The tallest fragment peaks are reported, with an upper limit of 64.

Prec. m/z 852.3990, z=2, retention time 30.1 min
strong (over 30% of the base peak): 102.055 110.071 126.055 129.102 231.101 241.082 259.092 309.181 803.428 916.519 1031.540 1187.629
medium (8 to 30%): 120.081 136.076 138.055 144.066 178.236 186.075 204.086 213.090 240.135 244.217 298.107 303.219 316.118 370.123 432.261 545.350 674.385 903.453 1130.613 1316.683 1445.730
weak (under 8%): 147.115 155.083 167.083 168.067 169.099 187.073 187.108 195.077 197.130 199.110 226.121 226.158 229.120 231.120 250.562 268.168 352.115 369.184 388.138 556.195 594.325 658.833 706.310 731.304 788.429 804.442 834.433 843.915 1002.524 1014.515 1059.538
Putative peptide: EEEEGVDLEELERK (very strong, 99%)
PTMs: none; Matched intensity: 59%; Bond coverage: 12 of 13; Order not shown by the fragments: none
Annotation: {"147.12": "y1", "303.22": "y2", "432.26": "y3", "545.35": "y4", "674.39": "y5", "803.43": "y6", "916.52": "y7", "1031.54": "y8", "1130.61": "y9", "1187.63": "y10", "594.33": "y10^2", "1316.68": "y11", "658.83": "y11^2", "1445.73": "y12", "259.09": "b2", "388.14": "b3", "129.10": "y1-H2O", "1014.52": "y8-NH3", "241.08": "b2-H2O", "370.12": "b3-H2O", "556.20": "b5-H2O", "102.06": "a1", "231.10": "a2", "187.07": "internal EG", "229.12": "internal DL", "298.11": "internal EEG-H2O", "316.12": "internal EEG"}

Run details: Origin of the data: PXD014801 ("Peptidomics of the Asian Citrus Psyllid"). The sample analysed here came from Diaphorina citri. The study develops methods to extract endogenous peptides from the Asian citrus psyllid, the insect vector of the bacteria causing Huanglongbing, and describes its native peptidome with a focus on candidate neuropeptides. Phenol, chloroform/methanol and TCA/acetone extraction methods were compared. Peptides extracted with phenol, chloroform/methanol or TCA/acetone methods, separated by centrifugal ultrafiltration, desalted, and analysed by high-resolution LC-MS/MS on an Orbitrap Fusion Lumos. The peptides under study were measured in the absence of a protease digestion step. The mass spectrometer was Orbitrap Fusion Lumos.